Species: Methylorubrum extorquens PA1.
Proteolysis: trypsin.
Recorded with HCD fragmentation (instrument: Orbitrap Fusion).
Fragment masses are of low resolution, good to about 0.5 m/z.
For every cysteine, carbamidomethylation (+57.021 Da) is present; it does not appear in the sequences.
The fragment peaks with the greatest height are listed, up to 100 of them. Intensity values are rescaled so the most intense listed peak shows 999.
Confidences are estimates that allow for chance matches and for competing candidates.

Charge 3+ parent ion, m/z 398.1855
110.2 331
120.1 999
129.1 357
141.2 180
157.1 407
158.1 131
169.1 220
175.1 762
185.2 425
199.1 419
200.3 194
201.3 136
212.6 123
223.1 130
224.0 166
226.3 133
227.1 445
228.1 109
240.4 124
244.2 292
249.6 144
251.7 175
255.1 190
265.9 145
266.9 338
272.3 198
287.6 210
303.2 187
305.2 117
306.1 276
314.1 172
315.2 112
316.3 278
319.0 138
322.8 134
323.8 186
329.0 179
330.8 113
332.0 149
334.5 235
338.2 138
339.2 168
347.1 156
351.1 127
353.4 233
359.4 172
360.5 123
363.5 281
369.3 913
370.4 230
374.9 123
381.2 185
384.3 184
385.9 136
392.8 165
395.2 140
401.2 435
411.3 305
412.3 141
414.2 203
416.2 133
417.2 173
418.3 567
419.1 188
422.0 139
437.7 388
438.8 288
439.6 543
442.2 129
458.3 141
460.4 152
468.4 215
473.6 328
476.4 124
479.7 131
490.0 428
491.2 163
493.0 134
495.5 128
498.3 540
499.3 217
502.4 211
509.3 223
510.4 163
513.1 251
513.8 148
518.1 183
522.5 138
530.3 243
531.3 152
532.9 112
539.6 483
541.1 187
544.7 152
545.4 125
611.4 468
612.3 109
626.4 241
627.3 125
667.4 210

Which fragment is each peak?
175.1 [y1] | 401.2 [y3] | 530.3 [y4] | 667.4 [y5] | 418.3 [y7^2] | 157.1 [y1-18] | 110.2 [imm(H)]

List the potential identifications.
#1 MPEPAHEPER: 0.99

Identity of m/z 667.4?
m/z 667.4: y5, the last 5 residues (HEPER), charge 1+.

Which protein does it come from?
Uncharacterized protein (TK0001_2424, A0A2N9ANV8), residues 182 to 191 (not unique: other genes encoding it, 1).